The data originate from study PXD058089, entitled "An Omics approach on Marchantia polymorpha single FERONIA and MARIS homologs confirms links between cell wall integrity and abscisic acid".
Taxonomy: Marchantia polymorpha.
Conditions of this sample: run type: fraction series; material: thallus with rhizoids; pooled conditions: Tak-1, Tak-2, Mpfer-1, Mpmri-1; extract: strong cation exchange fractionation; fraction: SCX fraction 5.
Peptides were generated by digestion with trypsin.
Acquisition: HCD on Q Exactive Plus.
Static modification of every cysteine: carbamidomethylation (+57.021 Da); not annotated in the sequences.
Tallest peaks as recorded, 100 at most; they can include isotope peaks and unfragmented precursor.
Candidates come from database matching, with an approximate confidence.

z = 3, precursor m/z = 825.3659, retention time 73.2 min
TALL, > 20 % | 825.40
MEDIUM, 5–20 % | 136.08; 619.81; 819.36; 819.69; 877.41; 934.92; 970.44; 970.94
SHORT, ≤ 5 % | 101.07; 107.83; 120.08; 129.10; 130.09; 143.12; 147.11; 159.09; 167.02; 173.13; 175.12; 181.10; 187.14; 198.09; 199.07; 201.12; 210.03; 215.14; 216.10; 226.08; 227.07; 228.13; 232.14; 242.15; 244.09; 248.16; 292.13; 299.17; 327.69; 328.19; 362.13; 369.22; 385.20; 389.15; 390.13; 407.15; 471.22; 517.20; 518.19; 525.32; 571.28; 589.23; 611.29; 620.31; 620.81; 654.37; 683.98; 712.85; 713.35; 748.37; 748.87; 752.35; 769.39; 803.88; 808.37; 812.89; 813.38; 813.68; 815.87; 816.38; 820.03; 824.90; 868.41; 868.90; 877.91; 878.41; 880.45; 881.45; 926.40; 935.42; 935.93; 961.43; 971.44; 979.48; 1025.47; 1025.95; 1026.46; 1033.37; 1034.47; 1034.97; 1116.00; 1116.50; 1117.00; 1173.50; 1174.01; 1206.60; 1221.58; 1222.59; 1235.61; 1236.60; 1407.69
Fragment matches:
175.12,y1
369.22,y3
525.32,y4
654.37,y5
327.69,y5++
769.39,y6
385.20,y6++
471.22,y8++
571.28,y10++
619.81,y11++
712.85,y12++
748.37,y13++
812.89,y14++
877.41,y15++
934.92,y16++
970.44,y17++
1034.47,y18++
1116.00,y19++
1173.50,y20++
244.09,b2
407.15,b3
1221.58,y11-NH3
611.29,y11-NH3++
803.88,y14-H2O++
868.41,y15-H2O++
926.40,y16-NH3++
961.43,y17-H2O++
1025.47,y18-H2O++
1025.95,y18-NH3++
226.08,b2-H2O
227.07,b2-NH3
389.15,b3-H2O
390.13,b3-NH3
517.20,b4-H2O
518.19,b4-NH3
589.23,b5-NH3
1033.37,b9-NH3
101.07,a1
216.10,a2
819.36,precursor-H2O+++
173.13,int SL-CO
201.12,int SL
292.13,int YQ
136.08,immonium Y
159.09,immonium W
328.19,y5++ M+1
620.31,y11++ M+1
620.81,y11++ M+2
713.35,y12++ M+1
748.87,y13++ M+1
813.38,y14++ M+1
819.69,precursor-H2O+++ M+1
820.03,precursor-H2O+++ M+2
877.91,y15++ M+1
878.41,y15++ M+2
935.42,y16++ M+1
935.93,y16++ M+2
970.94,y17++ M+1
971.44,y17++ M+2
1026.46,y18-NH3++ M+1
1034.97,y18++ M+1
1116.50,y19++ M+1
1117.00,y19++ M+2
1174.01,y20++ M+1
1222.59,y11-NH3 M+1
Matches:
1. QDYQADEEAWPSLGDDERPPR (very high)
Mass error: -0.9 ppm
Intensity explained: 56%
Bond coverage: 17 of 20
Observed mass: 2473.076 Da